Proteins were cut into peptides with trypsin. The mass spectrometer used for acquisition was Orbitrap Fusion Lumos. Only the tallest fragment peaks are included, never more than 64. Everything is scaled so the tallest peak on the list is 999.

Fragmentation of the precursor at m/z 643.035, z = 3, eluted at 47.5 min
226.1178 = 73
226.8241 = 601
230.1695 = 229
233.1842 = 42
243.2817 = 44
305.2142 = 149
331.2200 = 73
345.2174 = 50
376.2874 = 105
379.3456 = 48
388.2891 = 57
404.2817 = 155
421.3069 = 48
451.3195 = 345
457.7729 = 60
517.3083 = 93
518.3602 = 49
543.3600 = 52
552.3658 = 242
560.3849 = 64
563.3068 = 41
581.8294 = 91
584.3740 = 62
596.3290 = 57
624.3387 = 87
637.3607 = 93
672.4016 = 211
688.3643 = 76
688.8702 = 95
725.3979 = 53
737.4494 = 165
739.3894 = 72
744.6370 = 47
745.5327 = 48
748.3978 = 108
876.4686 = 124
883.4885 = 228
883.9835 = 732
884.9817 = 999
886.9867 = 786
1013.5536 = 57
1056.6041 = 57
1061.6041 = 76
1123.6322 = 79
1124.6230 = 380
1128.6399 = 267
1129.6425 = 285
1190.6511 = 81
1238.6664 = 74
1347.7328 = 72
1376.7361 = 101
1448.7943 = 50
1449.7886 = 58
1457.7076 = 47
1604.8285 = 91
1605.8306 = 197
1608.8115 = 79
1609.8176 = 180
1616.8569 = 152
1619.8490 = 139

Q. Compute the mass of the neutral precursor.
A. Applying (m/z − 1.00728) × 3 yields 1926.083 Da.

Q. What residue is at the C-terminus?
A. Lysine, i.e. K.

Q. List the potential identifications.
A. (tmtpro)-VREPQFEGQTK(tmtpro)
ID confidence: almost certain, 99%
Other candidates: none close

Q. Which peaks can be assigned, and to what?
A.
- 305.2142: intact tag
- 345.2174: b3++
- 376.2874: a1+
- 404.2817: b1+
- 451.3195: y1+
- 457.7729: b5++
- 543.3600: b2-NH3+
- 552.3658: y2+
- 560.3849: b2+
- 624.3387: b8++
- 637.3607: precursor-NH3+++
- 672.4016: b3-NH3+
- 688.3643: b9++
- 688.8702: b9++ iso1
- 737.4494: y4+
- 1013.5536: y6+
- 1061.6041: b6+
- 1190.6511: b7+
- 1238.6664: y8+

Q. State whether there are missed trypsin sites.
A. 1 found, after R2.